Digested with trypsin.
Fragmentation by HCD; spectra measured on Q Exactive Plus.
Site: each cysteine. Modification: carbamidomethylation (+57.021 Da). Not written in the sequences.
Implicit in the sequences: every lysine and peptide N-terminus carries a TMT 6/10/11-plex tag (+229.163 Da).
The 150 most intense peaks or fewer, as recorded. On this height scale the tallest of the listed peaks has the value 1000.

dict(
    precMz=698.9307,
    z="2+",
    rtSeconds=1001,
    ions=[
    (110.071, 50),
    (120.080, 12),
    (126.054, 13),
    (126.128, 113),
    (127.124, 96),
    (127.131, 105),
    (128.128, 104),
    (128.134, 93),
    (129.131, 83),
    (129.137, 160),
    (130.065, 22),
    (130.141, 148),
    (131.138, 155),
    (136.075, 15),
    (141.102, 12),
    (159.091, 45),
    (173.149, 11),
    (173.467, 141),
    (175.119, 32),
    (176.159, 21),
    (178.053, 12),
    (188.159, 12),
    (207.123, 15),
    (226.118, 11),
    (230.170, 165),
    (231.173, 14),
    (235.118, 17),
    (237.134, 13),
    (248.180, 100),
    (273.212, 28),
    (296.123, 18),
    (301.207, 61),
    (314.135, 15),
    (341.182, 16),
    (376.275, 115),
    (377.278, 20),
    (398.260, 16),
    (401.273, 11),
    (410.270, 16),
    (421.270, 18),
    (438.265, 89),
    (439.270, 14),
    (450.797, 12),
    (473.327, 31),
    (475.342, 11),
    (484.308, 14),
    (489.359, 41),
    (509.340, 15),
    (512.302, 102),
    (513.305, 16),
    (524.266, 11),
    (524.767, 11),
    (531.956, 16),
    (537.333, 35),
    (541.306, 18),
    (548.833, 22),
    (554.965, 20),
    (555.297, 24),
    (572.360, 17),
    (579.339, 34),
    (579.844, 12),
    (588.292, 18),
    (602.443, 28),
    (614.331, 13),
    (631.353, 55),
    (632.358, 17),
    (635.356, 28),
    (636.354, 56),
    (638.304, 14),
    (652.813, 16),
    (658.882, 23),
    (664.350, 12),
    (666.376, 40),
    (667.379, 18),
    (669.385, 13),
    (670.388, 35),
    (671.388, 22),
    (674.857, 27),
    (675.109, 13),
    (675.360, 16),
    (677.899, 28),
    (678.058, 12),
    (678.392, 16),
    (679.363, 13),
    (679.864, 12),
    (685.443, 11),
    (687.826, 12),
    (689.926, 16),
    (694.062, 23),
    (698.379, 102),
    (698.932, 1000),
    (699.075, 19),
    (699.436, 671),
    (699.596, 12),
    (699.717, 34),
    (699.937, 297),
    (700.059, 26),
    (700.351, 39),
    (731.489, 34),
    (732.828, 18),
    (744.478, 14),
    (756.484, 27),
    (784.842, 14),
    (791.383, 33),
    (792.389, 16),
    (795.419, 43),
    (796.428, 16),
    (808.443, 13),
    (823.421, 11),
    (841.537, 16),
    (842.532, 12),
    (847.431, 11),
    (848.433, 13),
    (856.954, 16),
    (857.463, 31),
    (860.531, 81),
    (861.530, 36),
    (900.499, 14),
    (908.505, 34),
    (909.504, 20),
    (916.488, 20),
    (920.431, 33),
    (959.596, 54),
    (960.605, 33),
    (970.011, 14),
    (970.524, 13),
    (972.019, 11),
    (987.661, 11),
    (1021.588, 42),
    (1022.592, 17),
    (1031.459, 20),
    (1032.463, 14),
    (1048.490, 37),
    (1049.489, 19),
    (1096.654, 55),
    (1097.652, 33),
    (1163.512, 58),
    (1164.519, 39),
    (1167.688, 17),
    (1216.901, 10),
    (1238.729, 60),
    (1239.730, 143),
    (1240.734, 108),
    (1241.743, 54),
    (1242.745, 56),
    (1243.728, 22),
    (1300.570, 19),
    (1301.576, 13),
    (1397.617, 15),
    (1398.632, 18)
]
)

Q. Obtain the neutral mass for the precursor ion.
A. Neutral mass: 1395.847 Da; formula: (m/z − 1.00728) × 2.

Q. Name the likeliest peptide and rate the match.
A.
#1 AHVEEILK, probability 0.99

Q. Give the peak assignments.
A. 698.932 is precursor 2+ | 699.436 is precursor 2+ isotope | 699.937 is precursor 2+ 2nd isotope | 230.170 is whole tag | 129.137 is tag reporter | 131.138 is tag reporter | 130.141 is tag reporter | 376.275 is y1 | 126.128 is tag reporter | 127.131 is tag reporter | 128.128 is tag reporter | 127.124 is tag reporter | 128.134 is tag reporter | 438.265 is b2 | 129.131 is tag reporter | 860.531 is y5 | 301.207 is b1 | 1096.654 is y7 | 959.596 is y6 | 110.071 is H immonium | 795.419 is b5 | 1021.588 is b7 | 489.359 is y2 | 666.376 is b4 | 861.530 is y5 isotope | 537.333 is b3 | 908.505 is b6 | 731.489 is y4 | 960.605 is y6 isotope | 1097.652 is y7 isotope | 602.443 is y3 | 273.212 is a1 | 548.833 is y7 2+ | 909.504 is b6 isotope | 377.278 is y1 isotope | 667.379 is b4 isotope | 1022.592 is b7 isotope | 796.428 is b5 isotope | 689.926 is precursor-H2O 2+ | 410.270 is a2 | 509.340 is a3 | 439.270 is b2 isotope | 231.173 is whole tag isotope

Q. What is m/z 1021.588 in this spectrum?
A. The peak at m/z 1021.588 is assigned to b7, which represents the first 7 residues (AHVEEIL), charge 1+.

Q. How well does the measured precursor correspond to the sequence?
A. The calculated m/z is 698.9318, so the error is -1.6 ppm.